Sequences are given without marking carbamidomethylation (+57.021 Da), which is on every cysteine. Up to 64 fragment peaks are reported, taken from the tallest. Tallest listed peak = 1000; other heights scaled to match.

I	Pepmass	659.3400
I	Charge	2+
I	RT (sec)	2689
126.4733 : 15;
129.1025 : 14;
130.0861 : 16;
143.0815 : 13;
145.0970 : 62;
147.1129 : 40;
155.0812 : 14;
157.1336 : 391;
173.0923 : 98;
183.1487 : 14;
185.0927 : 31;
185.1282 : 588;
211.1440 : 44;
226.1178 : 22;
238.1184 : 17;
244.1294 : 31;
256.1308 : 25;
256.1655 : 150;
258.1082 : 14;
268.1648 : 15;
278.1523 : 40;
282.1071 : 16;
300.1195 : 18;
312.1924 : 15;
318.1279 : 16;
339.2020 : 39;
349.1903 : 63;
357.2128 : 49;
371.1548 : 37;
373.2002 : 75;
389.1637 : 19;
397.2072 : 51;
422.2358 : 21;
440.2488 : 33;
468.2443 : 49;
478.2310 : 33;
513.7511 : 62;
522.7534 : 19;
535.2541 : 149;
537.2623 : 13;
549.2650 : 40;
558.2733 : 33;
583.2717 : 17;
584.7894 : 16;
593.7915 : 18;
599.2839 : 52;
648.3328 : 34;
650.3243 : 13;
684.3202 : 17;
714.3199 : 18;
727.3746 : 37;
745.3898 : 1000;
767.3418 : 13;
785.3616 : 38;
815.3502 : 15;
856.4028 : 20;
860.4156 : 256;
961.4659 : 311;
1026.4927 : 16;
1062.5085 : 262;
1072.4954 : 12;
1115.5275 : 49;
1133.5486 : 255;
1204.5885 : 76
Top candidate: LAATTDPLGEAMK
Assignment confidence: 99%
Formula: C56H96N14O20S
Calculated monoisotopic mass: 1316.6646 Da
Precursor mass error: +0.6 ppm
Intensity explained: 89%
Protein match: NMDA receptor-regulated protein 1 (SMACR_03026, A0A8S8ZTY5)
Location: 641-653
Organism: Sordaria macrospora
Precursor neutral mass: 1316.665 Da
Annotated peaks:
129.10 → y1-H2O
130.09 → y1-NH3
143.08 → internal AA
145.10 → internal AT-CO
147.11 → y1
155.08 → internal AT-H2O
157.13 → a2
173.09 → internal AT
183.15 → internal PL-CO
185.13 → b2
211.14 → internal PL
226.12 → internal AAT-H2O
244.13 → internal AAT
256.17 → b3
258.11 → internal GEA
268.16 → internal PLG
278.15 → y2
300.12 → internal TTD-H2O
318.13 → internal TTD
339.20 → b4-H2O
349.19 → y3
357.21 → b4
373.20 → y7^2
389.16 → internal ATTD
397.21 → internal PLGE
440.25 → b5-H2O
468.24 → internal PLGEA
478.23 → y4
522.75 → y10-H2O^2
535.25 → y5
558.27 → y11-H2O^2
593.79 → y12-H2O^2
599.28 → internal PLGEAM
648.33 → y6
727.37 → y7-H2O
745.39 → y7
860.42 → y8
961.47 → y9
1062.51 → y10
1133.55 → y11
1204.59 → y12

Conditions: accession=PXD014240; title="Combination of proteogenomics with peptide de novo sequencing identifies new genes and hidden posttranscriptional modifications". Source species: Sordaria macrospora. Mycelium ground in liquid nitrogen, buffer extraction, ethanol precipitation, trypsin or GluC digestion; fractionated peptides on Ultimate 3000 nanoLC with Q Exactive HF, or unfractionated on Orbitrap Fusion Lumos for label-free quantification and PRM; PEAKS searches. The sample: strain: R19027 (wild type); genotype: wild type; genome: PRJNA391581; material: mycelium; time: 7 days; medium: BMM liquid medium; method: trypsin digestion, pH 8. Enzymatic digestion was performed using trypsin.